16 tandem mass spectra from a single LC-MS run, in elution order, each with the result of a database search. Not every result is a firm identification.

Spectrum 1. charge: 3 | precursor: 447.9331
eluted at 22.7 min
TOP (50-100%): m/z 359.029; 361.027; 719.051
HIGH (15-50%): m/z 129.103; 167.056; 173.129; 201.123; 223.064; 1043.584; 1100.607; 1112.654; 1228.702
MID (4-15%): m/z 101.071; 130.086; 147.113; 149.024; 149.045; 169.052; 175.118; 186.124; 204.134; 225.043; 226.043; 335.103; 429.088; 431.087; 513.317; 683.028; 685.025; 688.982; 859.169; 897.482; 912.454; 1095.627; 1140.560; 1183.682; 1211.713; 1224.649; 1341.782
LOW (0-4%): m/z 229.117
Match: IKLRVD[Carbamidomethyl]EVQGK
Certainty: 0.10
Also possible: IKLRVDE[Carbamidomethyl]VQGK (0.10); IK[Carbamidomethyl]LRVDEVQGK (0.10)
Localization is not certain.
Annotated peaks, assuming the first: y1 = 147.113; y2 = 204.134; y9 = 1100.607; y10 = 1228.702; y1-H2O = 129.103; y1-NH3 = 130.086; y2-H2O = 186.124; precursor = 1341.782; Imm-Q = 101.071

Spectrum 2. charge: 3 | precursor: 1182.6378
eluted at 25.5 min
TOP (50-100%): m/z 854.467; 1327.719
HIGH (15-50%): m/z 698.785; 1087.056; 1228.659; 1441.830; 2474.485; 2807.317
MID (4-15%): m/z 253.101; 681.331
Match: LPTNLVANPDIVDTVQDADLIVFNIPHQFLGR selected as M+1
Certainty: 0.55
Annotated peaks: y7 = 854.467; y10 = 1228.659; y11 = 1327.719

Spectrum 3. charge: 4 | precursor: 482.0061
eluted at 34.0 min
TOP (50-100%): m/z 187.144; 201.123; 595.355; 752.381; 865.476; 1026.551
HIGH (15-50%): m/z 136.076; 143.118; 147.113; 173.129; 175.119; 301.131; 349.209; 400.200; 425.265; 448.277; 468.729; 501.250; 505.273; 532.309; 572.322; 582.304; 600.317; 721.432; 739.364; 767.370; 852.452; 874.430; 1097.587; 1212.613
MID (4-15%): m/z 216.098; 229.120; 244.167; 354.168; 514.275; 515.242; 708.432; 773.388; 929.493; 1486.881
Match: YHVTVIDAPGH[Carbamidomethyl]RDFIK
Certainty: 0.45
Also possible: YHVTVIDAPGHRD[Carbamidomethyl]FIK (0.25)
Localization is not certain.
Annotated peaks, assuming the first: y1 = 147.113; y7 = 929.493; y8 = 1026.551; y9 = 1097.587; y10 = 1212.613; b2 = 301.131; b3 = 400.200; b4 = 501.250; b5 = 600.317; y4-NH3 = 505.273; b5-H2O = 582.304; a5 = 572.322; Imm-Y = 136.076

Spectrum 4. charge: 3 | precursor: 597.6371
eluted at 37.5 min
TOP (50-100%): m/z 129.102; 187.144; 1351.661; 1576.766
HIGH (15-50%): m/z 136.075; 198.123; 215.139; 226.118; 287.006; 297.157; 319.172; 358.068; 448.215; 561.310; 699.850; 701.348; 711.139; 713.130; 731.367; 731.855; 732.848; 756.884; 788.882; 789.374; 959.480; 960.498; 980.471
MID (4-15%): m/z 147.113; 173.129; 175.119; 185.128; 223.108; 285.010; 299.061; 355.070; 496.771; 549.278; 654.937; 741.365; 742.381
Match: TIPQAEKLDSM[Oxidation]LE[Carbamidomethyl]SR
Certainty: 0.25
Annotated peaks: y1 = 175.119; y3 = 448.215; y11 = 1351.661; y13 = 1576.766; y13++ = 788.882; b2 = 215.139; y6-CH4SO = 731.367; y8-CH4SO = 959.480; y13-CH4SO++ = 756.884; a2 = 187.144; PQA internal = 297.157

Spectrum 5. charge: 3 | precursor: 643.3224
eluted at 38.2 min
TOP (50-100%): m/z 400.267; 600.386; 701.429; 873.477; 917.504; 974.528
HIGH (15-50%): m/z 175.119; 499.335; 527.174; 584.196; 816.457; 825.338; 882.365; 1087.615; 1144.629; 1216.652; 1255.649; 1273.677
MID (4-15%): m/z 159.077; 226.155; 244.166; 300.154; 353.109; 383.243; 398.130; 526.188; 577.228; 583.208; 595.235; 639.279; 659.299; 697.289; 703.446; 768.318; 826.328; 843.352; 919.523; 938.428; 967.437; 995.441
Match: TSGNYVIIIGHNPD[Carbamidomethyl]ENK
Certainty: 0.20
Also possible: TSGNYVIIIGHNPDE[Carbamidomethyl]NK (0.15)
Localization is not certain.
Annotated peaks, assuming the first: y5 = 659.299; y8 = 967.437

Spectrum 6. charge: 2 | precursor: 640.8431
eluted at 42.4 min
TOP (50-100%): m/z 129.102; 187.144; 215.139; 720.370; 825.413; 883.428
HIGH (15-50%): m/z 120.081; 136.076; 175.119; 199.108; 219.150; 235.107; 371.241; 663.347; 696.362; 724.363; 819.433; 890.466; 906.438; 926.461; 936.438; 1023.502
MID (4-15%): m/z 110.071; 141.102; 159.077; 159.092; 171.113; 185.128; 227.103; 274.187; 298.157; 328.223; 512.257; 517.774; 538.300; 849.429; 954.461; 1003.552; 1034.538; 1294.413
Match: FVKWPE[Carbamidomethyl]YVR
Certainty: 0.50
Also possible: FVK[Carbamidomethyl]WPEYVR (0.20)
Localization is not certain.
Annotated peaks, assuming the first: y1 = 175.119; y2 = 274.187; y5 = 720.370; y6 = 906.438; y7 = 1034.538; y7++ = 517.774; a2 = 219.150; Imm-F = 120.081; Imm-Y = 136.076; Imm-W = 159.092

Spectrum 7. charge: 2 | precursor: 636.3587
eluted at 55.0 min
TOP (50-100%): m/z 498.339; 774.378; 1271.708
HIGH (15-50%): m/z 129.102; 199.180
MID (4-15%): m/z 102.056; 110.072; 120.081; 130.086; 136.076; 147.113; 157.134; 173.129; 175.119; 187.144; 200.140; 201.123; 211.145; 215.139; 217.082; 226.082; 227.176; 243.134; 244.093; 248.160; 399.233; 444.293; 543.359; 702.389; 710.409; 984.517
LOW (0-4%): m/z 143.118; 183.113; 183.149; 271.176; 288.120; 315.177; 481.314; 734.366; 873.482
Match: T[Formyl]IRYPDPLIR
Certainty: 0.45
Also possible: [Formyl]-TIRYPDPLIR (0.30)
Localization is not certain.
Annotated peaks, assuming the first: y1 = 175.119; y4 = 498.339; y7 = 873.482; b2 = 243.134; b3 = 399.233; b6 = 774.378; b8 = 984.517; y2-NH3 = 271.176; y4-NH3 = 481.314; a1 = 102.056; a2 = 215.139; precursor = 1271.708; PL-CO internal = 183.149; LI-CO internal = 199.180; PL internal = 211.145; LI internal = 227.176; Imm-Y = 136.076

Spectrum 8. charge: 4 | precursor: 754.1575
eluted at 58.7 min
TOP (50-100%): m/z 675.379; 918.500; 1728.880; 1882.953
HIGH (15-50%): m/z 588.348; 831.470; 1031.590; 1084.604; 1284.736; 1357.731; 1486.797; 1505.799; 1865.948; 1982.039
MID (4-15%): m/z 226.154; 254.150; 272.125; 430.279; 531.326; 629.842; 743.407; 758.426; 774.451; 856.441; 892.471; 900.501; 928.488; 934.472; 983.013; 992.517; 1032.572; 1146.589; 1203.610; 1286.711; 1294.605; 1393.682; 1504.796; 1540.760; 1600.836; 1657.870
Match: APPKQHVLNC[Carbamidomethyl]LVQNEPGVLSGVSGTLAAR selected as M+1
Certainty: 0.99
Annotated peaks: y4 = 430.279; y5 = 531.326; y6 = 588.348; y7 = 675.379; y8 = 774.451; y9 = 831.470; y10 = 918.500; y11 = 1031.590; y14 = 1284.736; b7 = 758.426; b11++ = 629.842; b12 = 1357.731; b13++ = 743.407; b15 = 1728.880; b17 = 1882.953; b18 = 1982.039; y10-H2O = 900.501; b15-NH3++ = 856.441; b17-NH3 = 1865.948; b18-NH3++ = 983.013; PK internal = 226.154; PGV internal = 254.150

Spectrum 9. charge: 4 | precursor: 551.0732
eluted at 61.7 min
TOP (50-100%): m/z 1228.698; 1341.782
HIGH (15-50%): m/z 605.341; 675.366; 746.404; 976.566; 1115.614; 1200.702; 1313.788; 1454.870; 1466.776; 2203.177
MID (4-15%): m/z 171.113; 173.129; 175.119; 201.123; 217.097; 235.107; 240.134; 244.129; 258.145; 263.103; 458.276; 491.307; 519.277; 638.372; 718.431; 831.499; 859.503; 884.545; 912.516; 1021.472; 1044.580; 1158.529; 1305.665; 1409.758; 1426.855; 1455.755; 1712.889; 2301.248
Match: RLMSRPFGVALLIAGVDKEK selected as M+1
Certainty: 0.90
Annotated peaks: y4 = 519.277; y6 = 675.366; y7 = 746.404; b9 = 1044.580; b10 = 1115.614; b11 = 1228.698; b12 = 1341.782; b13 = 1454.870; y2-H2O = 258.145; a11 = 1200.702; a12 = 1313.788; VA internal = 171.113; DK internal = 244.129

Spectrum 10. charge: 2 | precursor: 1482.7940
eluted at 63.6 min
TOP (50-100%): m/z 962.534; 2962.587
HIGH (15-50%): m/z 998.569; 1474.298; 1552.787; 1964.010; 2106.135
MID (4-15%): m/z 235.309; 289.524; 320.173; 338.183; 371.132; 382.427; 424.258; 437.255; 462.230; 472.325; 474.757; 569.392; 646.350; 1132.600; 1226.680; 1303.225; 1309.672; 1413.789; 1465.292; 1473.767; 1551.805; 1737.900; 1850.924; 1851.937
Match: LSHVSTGGGASLELLEGKDLPGVVALSNKN selected as M+2
Certainty: 0.90
Annotated peaks: y4 = 462.230; y6 = 646.350; y10 = 998.569; y12 = 1226.680; b3 = 338.183; b4 = 437.255; b14 = 1309.672; b16 = 1551.805; b19 = 1851.937; y23-NH3++ = 1132.600; b3-H2O = 320.173; precursor = 2962.587; PGVVA internal = 424.258

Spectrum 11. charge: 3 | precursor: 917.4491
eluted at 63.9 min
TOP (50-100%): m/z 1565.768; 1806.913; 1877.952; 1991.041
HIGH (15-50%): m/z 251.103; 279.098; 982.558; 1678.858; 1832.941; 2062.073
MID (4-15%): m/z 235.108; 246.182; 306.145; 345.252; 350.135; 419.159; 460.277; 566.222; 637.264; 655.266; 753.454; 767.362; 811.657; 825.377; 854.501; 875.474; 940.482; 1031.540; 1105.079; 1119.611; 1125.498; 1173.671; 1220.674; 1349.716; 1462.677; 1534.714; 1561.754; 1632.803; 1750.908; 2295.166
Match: unassigned

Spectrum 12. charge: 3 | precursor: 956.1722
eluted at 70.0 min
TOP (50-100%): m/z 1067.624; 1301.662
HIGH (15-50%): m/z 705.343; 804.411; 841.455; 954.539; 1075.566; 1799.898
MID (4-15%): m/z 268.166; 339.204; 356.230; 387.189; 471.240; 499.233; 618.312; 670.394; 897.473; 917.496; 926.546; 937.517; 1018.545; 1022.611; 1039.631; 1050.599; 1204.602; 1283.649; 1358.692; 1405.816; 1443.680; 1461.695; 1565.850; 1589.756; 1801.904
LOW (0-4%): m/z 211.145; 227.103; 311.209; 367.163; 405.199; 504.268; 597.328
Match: [Carbamidomethyl]-KASLNVGNILPLGAC[Carbamidomethyl]PEGTIVSNVEEK
Certainty: 0.55
Also possible: K[Carbamidomethyl]ASLNVGNILPLGAC[Carbamidomethyl]PEGTIVSNVEEK (0.15)
Localization is not certain.
Annotated peaks, assuming the first: y3 = 405.199; y4 = 504.268; y5 = 618.312; y6 = 705.343; y7 = 804.411; y8 = 917.496; y9 = 1018.545; y10 = 1075.566; y11 = 1204.602; y12 = 1301.662; y13 = 1461.695; y15 = 1589.756; y17 = 1799.898; b6 = 670.394; b8 = 841.455; b9 = 954.539; b10 = 1067.624; b14 = 1405.816; b15 = 1565.850; y3-H2O = 387.189; y12-H2O = 1283.649; y13-H2O = 1443.680; b9-NH3 = 937.517; b10-NH3 = 1050.599; a9 = 926.546; a10 = 1039.631; LP internal = 211.145; PE internal = 227.103; PLG internal = 268.166; PLGA internal = 339.204; PLGAC[Carbamidomethyl] internal = 499.233; PEGTIV internal = 597.328

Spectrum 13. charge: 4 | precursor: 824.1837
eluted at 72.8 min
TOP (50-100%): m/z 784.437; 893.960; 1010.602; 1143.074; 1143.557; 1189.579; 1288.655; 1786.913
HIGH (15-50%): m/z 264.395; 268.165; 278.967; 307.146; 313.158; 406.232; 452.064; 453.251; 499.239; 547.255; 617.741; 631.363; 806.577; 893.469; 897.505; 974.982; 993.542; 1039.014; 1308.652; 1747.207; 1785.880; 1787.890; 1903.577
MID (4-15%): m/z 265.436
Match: KASLNVGNILPLGAC[Carbamidomethyl]PEGTIVSNVEEKVGD[Carbamidomethyl]R
Certainty: 0.20
Also possible: KASLNVGNILPLGAC[Carbamidomethyl]PEGTIVSNVEEK[Carbamidomethyl]VGDR (0.10)
Localization is not certain.
Annotated peaks, assuming the first: y5 = 631.363; y10 = 1189.579; y11 = 1288.655; y16 = 1785.880; y16++ = 893.469; b8 = 784.437; b9 = 897.505; b10 = 1010.602; PLG internal = 268.165; PLGAC[Carbamidomethyl] internal = 499.239

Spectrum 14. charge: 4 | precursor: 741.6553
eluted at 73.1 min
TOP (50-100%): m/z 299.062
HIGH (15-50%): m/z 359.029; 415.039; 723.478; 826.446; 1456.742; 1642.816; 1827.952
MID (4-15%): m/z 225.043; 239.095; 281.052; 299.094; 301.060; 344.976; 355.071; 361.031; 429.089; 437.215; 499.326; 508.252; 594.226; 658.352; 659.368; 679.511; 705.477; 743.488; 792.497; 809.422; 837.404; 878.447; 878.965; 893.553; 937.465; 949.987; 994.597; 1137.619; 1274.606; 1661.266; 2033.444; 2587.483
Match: AEVHALAFSPNRYWLAAATTSGIKIFK selected as M+1
Certainty: 0.90
Annotated peaks: y6 = 705.477; y7 = 792.497; y8 = 893.553; y9 = 994.597; b4 = 437.215; b5 = 508.252; b13 = 1456.742; b14 = 1642.816; b15++ = 878.447

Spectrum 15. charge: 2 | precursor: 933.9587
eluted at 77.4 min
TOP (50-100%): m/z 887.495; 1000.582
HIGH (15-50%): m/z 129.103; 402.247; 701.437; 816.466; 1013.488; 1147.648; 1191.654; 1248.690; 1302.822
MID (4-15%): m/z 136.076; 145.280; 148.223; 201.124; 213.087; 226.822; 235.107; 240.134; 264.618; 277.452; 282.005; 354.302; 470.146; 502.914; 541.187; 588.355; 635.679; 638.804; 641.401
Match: unidentified

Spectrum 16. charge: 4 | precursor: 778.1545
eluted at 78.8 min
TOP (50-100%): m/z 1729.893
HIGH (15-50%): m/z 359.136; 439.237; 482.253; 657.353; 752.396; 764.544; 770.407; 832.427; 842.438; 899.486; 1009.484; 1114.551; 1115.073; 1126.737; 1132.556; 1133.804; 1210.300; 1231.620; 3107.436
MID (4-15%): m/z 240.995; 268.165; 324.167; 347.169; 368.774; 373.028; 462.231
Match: ASLNVGN[Deamidated]ILPLGAC[Carbamidomethyl]PEGTIVSNVEEKVGDR
Certainty: 0.25
Also possible: ASLN[Deamidated]VGNILPLGAC[Carbamidomethyl]PEGTIVSNVEEKVGDR (0.20); ASLNVGNILPLGAC[Carbamidomethyl]PEGTIVSNVEEKVGDR selected as M+1 (0.10)
Either deamidation, or the instrument picked a heavier isotope.
Annotated peaks, assuming the first: y3 = 347.169; y7 = 832.427; y10 = 1132.556; y11 = 1231.620; b8 = 770.407; y10-H2O = 1114.551; b8-H2O = 752.396; PLG internal = 268.165

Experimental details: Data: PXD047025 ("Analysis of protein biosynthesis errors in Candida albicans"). This sample is of Candida albicans origin. The study develops mass spectrometry and bioinformatics pipelines to detect low-level amino acid misincorporation across the Candida albicans proteome. It compares a wild-type strain with an engineered strain that misincorporates leucine at high levels at CUG codons. Each lysate was split into 8 gel fractions, and the fractions were reinjected using exclusion lists. Conditions of this sample: strain: T0; genotype: wild type; material: cells; medium: YPD; time: exponential phase (OD 1.0-1.5). enzyme=trypsin. Which instrument? Q Exactive.